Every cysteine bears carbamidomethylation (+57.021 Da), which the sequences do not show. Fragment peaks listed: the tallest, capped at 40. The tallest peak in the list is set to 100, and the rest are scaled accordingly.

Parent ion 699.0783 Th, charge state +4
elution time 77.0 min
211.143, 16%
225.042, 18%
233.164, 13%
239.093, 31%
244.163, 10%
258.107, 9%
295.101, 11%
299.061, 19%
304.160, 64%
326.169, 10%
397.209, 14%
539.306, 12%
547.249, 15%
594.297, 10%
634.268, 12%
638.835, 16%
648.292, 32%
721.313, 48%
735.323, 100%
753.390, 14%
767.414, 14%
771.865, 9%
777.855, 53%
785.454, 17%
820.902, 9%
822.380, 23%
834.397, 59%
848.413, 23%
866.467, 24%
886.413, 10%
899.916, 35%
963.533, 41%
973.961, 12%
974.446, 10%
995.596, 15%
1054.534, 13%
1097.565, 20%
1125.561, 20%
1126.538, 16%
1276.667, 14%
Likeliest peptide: GVEQAHSCFGRPDIIMFISTQDER (prob. 90%)
Formula: C119H185N35O39S2; Cleavages seen: 9 of 23; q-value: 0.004; Source protein: Putative Regulator protein, AsnC family (NITMOv2_2239, A0A0K2GCH1); Taxon: Nitrospira moscoviensis; Peptide ends: one end was not made by the enzyme; Stretches of unproven order: G1-D13, Q21-D22, E23-R24
Peaks accounted for:
  304.160 y2+
  547.249 y4+
  648.292 y5+
  735.323 y6+
  848.413 y7+
  721.313 b13++
  777.855 b14++
  834.397 b15++
  899.916 b16++
  258.107 internal-EQ
  326.169 internal-PDI

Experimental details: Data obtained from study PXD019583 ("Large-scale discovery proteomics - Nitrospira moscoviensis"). Sample: Nitrospira moscoviensis. Sample details: run type: fraction series; strain: M-1; genome: NZ_CP011801.1; material: cells; medium: NOB mineral salts medium with nitrite; setting: membrane bioreactor, steady state; extract: soluble protein fraction, high pH reversed-phase fractionated; fraction: high pH fraction 6. Digestion was done with trypsin. Which instrument? Q Exactive.